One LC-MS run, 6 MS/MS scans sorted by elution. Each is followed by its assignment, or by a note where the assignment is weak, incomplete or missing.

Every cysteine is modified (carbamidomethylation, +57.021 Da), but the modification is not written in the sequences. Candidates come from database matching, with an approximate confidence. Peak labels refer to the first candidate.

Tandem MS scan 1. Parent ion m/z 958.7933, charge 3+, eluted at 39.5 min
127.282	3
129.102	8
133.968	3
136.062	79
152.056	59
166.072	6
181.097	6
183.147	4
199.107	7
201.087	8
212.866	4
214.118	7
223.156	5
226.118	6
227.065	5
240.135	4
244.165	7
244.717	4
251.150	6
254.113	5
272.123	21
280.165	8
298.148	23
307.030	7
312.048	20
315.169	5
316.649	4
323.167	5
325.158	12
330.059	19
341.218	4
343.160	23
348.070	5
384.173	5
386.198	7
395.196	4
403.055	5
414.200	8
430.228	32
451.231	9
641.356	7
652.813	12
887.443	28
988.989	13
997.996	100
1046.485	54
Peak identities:
430.228 → y4
887.443 → y9
201.087 → b2
272.123 → b3
343.160 → b4
414.200 → b5
129.102 → y1-H2O
315.169 → y3-H2O
997.996 → y21-H3PO4²⁺
254.113 → b3-H2O
214.118 → internal-AAA
226.118 → internal-APG
240.135 → internal-AAP
451.231 → internal-PGPAQ
Best candidate: EAAAAPTVAPGPAQPGHVS[Phospho]PTPATTSPGEK
Conf.: tentative
Alternatives: EAAAAPTVAPGPAQPGHVSPT[Phospho]PATTSPGEK, speculative
The site of the modification is ambiguous.
Precursor neutral mass: 2873.358 Da

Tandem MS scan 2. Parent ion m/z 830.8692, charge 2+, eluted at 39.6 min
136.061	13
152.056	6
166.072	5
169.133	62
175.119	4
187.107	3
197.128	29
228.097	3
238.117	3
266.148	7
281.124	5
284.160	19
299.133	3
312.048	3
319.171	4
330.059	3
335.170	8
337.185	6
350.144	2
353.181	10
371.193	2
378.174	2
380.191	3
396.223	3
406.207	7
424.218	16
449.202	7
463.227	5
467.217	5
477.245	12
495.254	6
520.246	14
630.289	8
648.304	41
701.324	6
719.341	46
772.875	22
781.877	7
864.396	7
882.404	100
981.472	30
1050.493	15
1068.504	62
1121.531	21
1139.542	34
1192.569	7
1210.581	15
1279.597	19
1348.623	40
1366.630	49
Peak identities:
175.119 → y1
319.171 → y3
406.207 → y4
463.227 → y5
520.246 → y6
648.304 → y8
719.341 → y9
882.404 → y10
981.472 → y11
1068.504 → y12
1139.542 → y13
1210.581 → y14
197.128 → b2
284.160 → b3
630.289 → y8-H2O
701.324 → y9-H2O
864.396 → y10-H2O
1050.493 → y12-H2O
1121.531 → y13-H2O
1192.569 → y14-H2O
1279.597 → y15-H3PO4
1366.630 → y16-H3PO4
266.148 → b3-H2O
353.181 → b4-H3PO4
424.218 → b5-H3PO4
495.254 → b6-H3PO4
169.133 → a2
781.877 → precursor-H3PO4²⁺
187.107 → internal-VS
Best candidate: PVSS[Phospho]AASVYAGAGGSGSR
Conf.: good
PTMs: phosphorylation on S4
Formula: C65H106N21O28P
Calculated monoisotopic mass: 1659.7254 Da
Precursor mass error: -0.9 ppm
Share of listed intensity explained: 81%
Precursor neutral mass: 1659.724 Da
Order taken from the database: P1-V2, G11-A12, G16-S17

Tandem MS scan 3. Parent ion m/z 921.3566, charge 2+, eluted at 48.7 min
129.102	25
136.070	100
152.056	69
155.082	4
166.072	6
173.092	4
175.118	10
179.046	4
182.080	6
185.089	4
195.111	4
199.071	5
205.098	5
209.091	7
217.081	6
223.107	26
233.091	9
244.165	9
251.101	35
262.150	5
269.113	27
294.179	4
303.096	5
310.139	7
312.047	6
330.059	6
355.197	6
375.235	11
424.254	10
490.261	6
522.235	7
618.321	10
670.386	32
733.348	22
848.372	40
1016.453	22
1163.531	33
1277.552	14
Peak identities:
175.118 → y1
262.150 → y2
375.235 → y3
490.261 → y4
618.321 → y5
733.348 → y6
848.372 → y7
251.101 → b2
1016.453 → y9-H3PO4
1163.531 → y10-H3PO4
233.091 → b2-H2O
223.107 → a2
Best candidate: YSESNFS[Phospho]VDDQDLSR
Conf.: good
PTMs: phosphorylation on S7
Formula: C73H109N20O34P
Calculated monoisotopic mass: 1840.7153 Da
Precursor mass error: -9.0 ppm
Share of listed intensity explained: 38%
Precursor neutral mass: 1840.699 Da
Order taken from the database: Y1-S2, E3-V8

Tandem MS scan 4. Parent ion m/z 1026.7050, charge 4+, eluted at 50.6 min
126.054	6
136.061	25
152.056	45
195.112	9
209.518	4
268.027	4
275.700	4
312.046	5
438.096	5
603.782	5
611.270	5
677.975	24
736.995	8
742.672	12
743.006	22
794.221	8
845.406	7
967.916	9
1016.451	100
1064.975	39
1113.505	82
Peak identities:
845.406 → y8
1016.451 → y20²⁺
677.975 → y20³⁺
1064.975 → y21²⁺
1113.505 → y22²⁺
742.672 → y22³⁺
195.112 → internal-PP
743.006 → y22³⁺ M+1
Best candidate: APSQSES[Phospho]EPEKAPLCSVPPPPPSAFAEMGSDHTQSSASK at M+1
Conf.: speculative
Alternatives: APS[Phospho]QSESEPEKAPLCSVPPPPPSAFAEMGSDHTQSSASK at M+1, speculative; APSQS[Phospho]ESEPEKAPLCSVPPPPPSAFAEMGSDHTQSSASK at M+1, speculative; APSQSESEPEKAPLCS[Phospho]VPPPPPSAFAEMGSDHTQSSASK at M+1, speculative
The site of the modification is ambiguous.
Precursor neutral mass: 4102.791 Da (M+1 peak)

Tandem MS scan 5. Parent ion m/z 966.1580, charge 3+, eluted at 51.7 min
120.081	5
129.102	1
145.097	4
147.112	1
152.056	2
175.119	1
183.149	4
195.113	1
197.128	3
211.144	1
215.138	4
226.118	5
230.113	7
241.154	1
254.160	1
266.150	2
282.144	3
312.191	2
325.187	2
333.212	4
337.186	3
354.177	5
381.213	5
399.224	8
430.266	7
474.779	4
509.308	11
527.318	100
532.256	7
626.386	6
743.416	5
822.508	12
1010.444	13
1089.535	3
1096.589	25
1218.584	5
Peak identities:
147.112 → y1
333.212 → y3
430.266 → y4
527.318 → y5
626.386 → y6
822.508 → y8
743.416 → b7
1096.589 → b10
129.102 → y1-H2O
509.308 → y5-H2O
145.097 → a2
183.149 → internal-LP-CO
195.113 → internal-PP
197.128 → internal-PV
211.144 → internal-LP
226.118 → internal-PQ
254.160 → internal-PR
282.144 → internal-PPS
354.177 → internal-PQQ
381.213 → internal-VPPS
120.081 → immonium F
Best candidate: TAFGLPRPQQPQQEEVTS[Phospho]PVVPPSVK
Conf.: fair
Alternatives: TAFGLPRPQQPQQEEVT[Phospho]SPVVPPSVK, speculative
The site of the modification is ambiguous.
Precursor neutral mass: 2895.452 Da

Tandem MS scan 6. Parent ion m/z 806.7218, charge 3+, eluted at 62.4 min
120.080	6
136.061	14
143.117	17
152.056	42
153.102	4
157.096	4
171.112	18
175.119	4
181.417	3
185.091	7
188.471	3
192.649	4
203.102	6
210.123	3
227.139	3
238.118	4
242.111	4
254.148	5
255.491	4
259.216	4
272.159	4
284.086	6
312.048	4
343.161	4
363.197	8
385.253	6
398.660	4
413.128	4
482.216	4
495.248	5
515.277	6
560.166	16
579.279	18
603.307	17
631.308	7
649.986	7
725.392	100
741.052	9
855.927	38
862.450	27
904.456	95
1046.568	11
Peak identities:
175.119 → y1
385.253 → y3
725.392 → y7
363.197 → y7²⁺
862.450 → y8
1046.568 → y10
855.927 → y16²⁺
904.456 → y17²⁺
171.112 → b2
272.159 → b3
515.277 → y10-NH3²⁺
153.102 → b2-H2O
254.148 → b3-H2O
143.117 → a2
185.091 → internal-TT-H2O
203.102 → internal-TT
120.080 → immonium F
Best candidate: AVTTGT[Phospho]PPDFFSAALHPGGEPLR
Conf.: fair
Alternatives: AVTT[Phospho]GTPPDFFSAALHPGGEPLR, speculative
The site of the modification is ambiguous.
Precursor neutral mass: 2417.144 Da

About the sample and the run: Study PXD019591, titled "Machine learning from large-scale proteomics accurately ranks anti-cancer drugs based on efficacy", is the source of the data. Sample source (organism): Homo sapiens. Conditions of this sample: material: cancer cell line. Cleavage enzyme: trypsin. MS instrument: Q Exactive Plus.